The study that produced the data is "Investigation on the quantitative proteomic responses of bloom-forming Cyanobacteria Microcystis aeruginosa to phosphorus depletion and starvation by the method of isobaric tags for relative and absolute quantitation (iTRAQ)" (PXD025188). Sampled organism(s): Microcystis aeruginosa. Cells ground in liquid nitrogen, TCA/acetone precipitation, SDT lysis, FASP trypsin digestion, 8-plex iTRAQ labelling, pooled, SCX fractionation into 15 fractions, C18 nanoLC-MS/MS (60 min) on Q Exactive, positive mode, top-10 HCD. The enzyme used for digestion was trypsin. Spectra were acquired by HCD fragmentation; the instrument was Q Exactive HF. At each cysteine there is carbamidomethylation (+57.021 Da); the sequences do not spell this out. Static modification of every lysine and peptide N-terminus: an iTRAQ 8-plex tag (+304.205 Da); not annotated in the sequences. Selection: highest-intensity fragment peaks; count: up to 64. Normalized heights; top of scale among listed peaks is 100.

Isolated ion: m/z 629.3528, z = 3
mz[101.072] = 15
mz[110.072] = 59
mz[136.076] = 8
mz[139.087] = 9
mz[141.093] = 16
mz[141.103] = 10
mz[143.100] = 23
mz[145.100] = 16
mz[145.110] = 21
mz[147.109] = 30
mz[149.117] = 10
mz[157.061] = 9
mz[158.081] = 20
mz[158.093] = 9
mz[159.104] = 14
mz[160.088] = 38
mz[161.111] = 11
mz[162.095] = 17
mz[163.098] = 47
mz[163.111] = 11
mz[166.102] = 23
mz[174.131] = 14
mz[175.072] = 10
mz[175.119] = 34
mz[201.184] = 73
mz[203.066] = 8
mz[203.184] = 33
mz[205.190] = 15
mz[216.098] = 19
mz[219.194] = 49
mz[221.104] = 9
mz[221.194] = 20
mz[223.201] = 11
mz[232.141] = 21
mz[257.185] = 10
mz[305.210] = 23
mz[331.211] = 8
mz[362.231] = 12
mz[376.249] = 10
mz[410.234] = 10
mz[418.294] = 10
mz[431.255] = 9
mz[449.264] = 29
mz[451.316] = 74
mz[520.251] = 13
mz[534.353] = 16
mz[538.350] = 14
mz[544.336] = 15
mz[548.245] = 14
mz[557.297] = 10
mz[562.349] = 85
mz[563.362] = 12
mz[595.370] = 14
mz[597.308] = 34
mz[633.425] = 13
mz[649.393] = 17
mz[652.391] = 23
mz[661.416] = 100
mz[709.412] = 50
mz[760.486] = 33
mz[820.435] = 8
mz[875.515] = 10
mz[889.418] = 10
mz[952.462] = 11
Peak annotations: 451.32: y1, 538.35: y2, 595.37: y3, 652.39: y4, 709.41: y5, 362.23: b1, 449.26: b2, 562.35: b3, 661.42: b4, 760.49: b5, 875.52: b6, 410.23: y6-18(2+), 431.26: b2-18, 544.34: b3-18, 534.35: a3, 633.43: a4, 101.07: imm Q, 305.21: tag ion
Proposed sequence: GSLVVN[Deamidated]SSQGGGSK, probability 95%
Modifications: deamidation on N6
Monoisotopic mass: 1885.0366 Da
Intensity explained: 38%
Backbone bonds with an ion: 11 of 13
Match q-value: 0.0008
Order not shown by the fragments: S7-Q9